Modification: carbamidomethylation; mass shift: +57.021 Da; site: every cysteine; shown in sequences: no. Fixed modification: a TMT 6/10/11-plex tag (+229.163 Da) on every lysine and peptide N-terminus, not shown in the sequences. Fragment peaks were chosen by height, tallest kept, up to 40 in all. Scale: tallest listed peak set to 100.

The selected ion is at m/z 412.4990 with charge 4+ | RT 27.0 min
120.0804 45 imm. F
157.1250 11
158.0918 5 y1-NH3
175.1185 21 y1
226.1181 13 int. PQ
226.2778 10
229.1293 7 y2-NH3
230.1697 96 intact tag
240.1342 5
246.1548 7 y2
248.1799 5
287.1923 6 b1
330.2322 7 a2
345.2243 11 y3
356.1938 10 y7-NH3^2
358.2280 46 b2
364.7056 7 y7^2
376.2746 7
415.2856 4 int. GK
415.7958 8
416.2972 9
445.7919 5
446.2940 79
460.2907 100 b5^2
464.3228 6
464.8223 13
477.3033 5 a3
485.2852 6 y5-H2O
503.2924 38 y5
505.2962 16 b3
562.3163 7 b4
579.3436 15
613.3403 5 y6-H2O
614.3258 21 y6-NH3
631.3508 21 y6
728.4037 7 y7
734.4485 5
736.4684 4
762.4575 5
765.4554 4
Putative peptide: GAFGKPQGTVAR
How sure: secure
Chemical formula: C68[13C]8H125N19[15N]2O19; Calculated monoisotopic mass: 1645.9670 Da; Cleavages seen: 10 of 11; Neutral mass: 1645.967 Da; Stretches of unproven order: G8-T9

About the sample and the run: Organism: Homo sapiens. Sample details: strain: SaOS-2; material: osteosarcoma cells; tmt mix: MST4 overexpression and empty vector control, three replicates each. Peptides were produced with trypsin as the protease. Acquisition details: instrument Orbitrap Fusion, fragmentation HCD.